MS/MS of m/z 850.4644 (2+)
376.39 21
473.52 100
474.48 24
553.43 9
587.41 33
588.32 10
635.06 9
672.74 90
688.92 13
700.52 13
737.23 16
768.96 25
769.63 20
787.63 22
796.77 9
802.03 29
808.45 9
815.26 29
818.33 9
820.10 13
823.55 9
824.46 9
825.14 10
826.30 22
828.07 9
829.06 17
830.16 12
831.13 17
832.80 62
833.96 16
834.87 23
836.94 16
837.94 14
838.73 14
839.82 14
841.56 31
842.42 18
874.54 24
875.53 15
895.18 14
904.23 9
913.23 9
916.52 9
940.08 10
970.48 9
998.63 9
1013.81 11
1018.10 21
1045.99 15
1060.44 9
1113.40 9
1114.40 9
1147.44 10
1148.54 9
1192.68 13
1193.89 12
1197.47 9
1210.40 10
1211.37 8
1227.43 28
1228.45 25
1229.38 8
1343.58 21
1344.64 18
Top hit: NLEPVSWSSLNPK[TMT6plex]
Probability correct: 99%
PTMs: a TMT 6/10/11-plex tag on K13 | Calculated monoisotopic mass: 1698.9144 Da | Error: -0.1 ppm | Backbone bonds with an ion: 9 of 12 | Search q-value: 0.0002 | Protein match: Ephrin-B1 (Efnb1, P52795) | Location: 31-43 | Observed mass: 1698.914 Da
What each peak is: 376.39 is y1+; 473.52 is y2+; 587.41 is y3+; 700.52 is y4+; 787.63 is y5+; 874.54 is y6+; 1060.44 is y7+; 1343.58 is y10+; 672.74 is y10++; 553.43 is b5+; 826.30 is b7+; 1113.40 is b10+; 1227.43 is b11+; 808.45 is b7-H2O+; 841.56 is precursor-H2O++; 474.48 is y2+ isotope; 588.32 is y3+ isotope; 875.53 is y6+ isotope; 1228.45 is b11+ isotope; 1344.64 is y10+ isotope

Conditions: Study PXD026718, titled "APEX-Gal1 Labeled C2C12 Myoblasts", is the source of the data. This sample is of Mus musculus origin. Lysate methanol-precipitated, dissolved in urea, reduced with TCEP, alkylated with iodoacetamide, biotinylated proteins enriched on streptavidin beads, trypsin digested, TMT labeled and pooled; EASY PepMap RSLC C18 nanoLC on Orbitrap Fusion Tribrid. Recorded for this sample: strain: C2C12; material: myoblast cells; treatment: APEX-galectin-1 proximity labeling; extract: streptavidin enrichment of biotinylated proteins. The proteins were cleaved with trypsin. Which instrument and fragmentation? Orbitrap Fusion and CID. MS2 resolution: low (0.5 m/z tolerance).